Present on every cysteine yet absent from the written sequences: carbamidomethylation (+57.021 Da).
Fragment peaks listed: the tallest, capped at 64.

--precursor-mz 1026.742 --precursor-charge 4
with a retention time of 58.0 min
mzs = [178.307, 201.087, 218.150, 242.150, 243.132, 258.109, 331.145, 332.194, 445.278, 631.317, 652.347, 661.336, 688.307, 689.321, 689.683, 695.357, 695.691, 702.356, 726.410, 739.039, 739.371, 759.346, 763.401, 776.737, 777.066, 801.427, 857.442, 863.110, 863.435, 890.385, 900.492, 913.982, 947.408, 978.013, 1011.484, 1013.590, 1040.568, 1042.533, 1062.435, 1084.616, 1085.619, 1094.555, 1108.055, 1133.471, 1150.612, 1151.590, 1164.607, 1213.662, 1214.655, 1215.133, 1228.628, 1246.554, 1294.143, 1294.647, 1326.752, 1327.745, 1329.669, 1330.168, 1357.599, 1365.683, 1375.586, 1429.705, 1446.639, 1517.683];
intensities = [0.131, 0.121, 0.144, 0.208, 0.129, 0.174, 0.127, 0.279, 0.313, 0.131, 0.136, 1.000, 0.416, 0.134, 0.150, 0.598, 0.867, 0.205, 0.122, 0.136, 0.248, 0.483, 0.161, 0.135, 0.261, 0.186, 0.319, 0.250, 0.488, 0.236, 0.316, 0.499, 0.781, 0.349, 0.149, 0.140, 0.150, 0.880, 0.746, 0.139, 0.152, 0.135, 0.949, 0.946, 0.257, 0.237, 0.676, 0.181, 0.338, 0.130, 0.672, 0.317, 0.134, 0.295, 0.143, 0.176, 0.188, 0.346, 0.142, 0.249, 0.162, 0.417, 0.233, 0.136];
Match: SLRPEAENNPGRPPPTLQEMIQMAAEIADGMAY[Phospho]LNAK (99%)
Modifications: phosphorylation on Y33 | Calculated mass: 4102.9316 Da | Explained intensity: 77% | Bond coverage: 22 of 36 | Species: Homo sapiens | Precursor neutral mass: 4102.939 Da | Order not fixed by the main ion series: S1-N9, P10-R12, P13-T16, A36-K37
Annotation: {"201.09": "int(EA)", "218.15": "y2", "242.15": "int(LQ)", "243.13": "int(EI)", "258.11": "int(QE)", "331.15": "int(QMA)", "332.19": "y3", "445.28": "y4", "652.35": "b18^3", "661.34": "b12^2", "688.31": "y5", "695.36": "b19^3", "695.69": "b19^3 iso1", "739.04": "b20^3", "739.37": "b20^3 iso1", "759.35": "y6", "776.74": "b21^3", "777.07": "b21^3 iso1", "857.44": "b16^2", "890.39": "y7", "913.98": "b17^2", "947.41": "y8", "978.01": "b18^2", "1011.48": "b9", "1042.53": "b19^2", "1062.44": "y9", "1108.06": "b20^2", "1133.47": "y10", "1164.61": "b21^2", "1228.63": "b22^2", "1246.55": "y11", "1294.14": "b23^2", "1294.65": "b23^2 iso1", "1329.67": "b24^2", "1330.17": "b24^2 iso1", "1357.60": "y12-18", "1375.59": "y12", "1429.71": "b26^2", "1446.64": "y13", "1517.68": "y14"}

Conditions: Derived from Homo sapiens. The study asks whether phenylalanine impairs insulin signalling by modifying the insulin receptor. FLAG-tagged insulin receptor was expressed in HepG2 cells grown without or with methyl-phenylalanine, immunoprecipitated and analysed by LC-MS/MS to detect phenylalanylation of lysine 1057/1079 of the receptor beta chain. FLAG-tagged insulin receptor expressed in HepG2 cells, anti-FLAG magnetic bead pulldown, on-bead trypsin digestion; data-dependent LC-MS/MS on Orbitrap Fusion Lumos with HCD, compared against synthetic standard peptides. Sample details: strain: HepG2; material: cells; genotype: ectopic expression of FLAG-tagged insulin receptor; extract: anti-FLAG immunoprecipitation of insulin receptor, on-bead trypsin digest. For digestion, trypsin was used. For these measurements the instrument was Orbitrap Fusion Lumos and fragmentation was done by HCD.